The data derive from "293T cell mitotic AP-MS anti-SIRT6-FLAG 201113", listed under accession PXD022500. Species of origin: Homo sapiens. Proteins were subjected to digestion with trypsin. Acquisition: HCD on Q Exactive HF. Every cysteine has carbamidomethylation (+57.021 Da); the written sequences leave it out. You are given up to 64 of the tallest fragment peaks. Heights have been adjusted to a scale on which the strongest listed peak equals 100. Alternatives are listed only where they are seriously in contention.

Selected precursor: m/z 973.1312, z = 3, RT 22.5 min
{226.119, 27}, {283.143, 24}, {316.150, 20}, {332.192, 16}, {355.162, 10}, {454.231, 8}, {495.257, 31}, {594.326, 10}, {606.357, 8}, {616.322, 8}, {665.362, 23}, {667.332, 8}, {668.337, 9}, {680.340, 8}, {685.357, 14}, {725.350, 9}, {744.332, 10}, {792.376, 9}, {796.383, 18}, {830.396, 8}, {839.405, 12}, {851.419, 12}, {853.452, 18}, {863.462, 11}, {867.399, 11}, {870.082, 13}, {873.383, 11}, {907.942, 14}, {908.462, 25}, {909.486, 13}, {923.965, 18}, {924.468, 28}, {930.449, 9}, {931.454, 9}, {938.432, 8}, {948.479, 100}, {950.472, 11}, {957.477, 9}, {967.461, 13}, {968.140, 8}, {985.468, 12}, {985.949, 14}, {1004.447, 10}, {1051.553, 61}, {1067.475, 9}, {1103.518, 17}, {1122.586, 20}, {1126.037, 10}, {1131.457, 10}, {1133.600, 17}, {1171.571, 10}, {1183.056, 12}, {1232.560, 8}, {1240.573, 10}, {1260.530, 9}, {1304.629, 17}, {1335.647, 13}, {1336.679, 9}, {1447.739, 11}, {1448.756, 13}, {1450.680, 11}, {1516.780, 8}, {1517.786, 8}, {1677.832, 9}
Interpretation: no reliable match
Precursor neutral mass: 2916.372 Da